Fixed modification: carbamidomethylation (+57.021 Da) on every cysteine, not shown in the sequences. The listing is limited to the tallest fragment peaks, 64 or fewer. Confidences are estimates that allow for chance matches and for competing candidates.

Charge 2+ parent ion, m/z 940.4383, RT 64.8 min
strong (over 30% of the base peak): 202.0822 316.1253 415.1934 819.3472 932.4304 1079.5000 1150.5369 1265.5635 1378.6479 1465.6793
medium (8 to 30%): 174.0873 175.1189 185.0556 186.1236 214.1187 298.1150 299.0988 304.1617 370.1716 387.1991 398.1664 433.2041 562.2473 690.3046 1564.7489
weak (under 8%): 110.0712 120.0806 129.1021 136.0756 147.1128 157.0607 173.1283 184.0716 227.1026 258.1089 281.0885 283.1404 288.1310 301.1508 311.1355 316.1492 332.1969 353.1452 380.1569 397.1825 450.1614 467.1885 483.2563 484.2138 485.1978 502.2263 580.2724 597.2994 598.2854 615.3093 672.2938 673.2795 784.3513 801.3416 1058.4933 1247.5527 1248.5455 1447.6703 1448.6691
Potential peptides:
1) NSNVSLDAFLEQEEER	99%
Modifications: none; Theoretical neutral mass: 1878.8595 Da; Precursor error: +1.3 ppm; Stretches of unproven order: N1-S2
Peak annotations: 120.0806 = immonium F, 174.0873 = a2+, 175.1189 = y1+, 184.0716 = b2-H2O+, 185.0556 = b2-NH3+, 186.1236 = int(NV-CO), 202.0822 = b2+, 214.1187 = int(NV), 258.1089 = int(EQ), 283.1404 = int(SNV-H2O), 288.1310 = a3+, 298.1150 = b3-H2O+, 299.0988 = b3-NH3+, 301.1508 = int(SNV), 304.1617 = y2+, 316.1253 = b3+, 316.1492 = int(SLD), 332.1969 = int(AFL), 387.1991 = a4+, 397.1825 = b4-H2O+, 398.1664 = b4-NH3+, 415.1934 = b4+, 433.2041 = y3+, 484.2138 = b5-H2O+, 485.1978 = b5-NH3+, 502.2263 = b5+, 562.2473 = y4+, 597.2994 = b6-H2O+, 598.2854 = b6-NH3+, 615.3093 = b6+, 672.2938 = y5-H2O+, 673.2795 = y5-NH3+, 690.3046 = y5+, 784.3513 = b8-NH3+, 801.3416 = y6-H2O+, 819.3472 = y6+, 932.4304 = y7+, 1079.5000 = y8+, 1150.5369 = y9+, 1247.5527 = y10-H2O+, 1248.5455 = y10-NH3+, 1265.5635 = y10+, 1378.6479 = y11+, 1447.6703 = b13+, 1448.6691 = b13+ 13C, 1465.6793 = y12+, 1564.7489 = y13+

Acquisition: The digesting enzyme was trypsin. Note that the data were acquired on Orbitrap Exploris 480 with HCD fragmentation.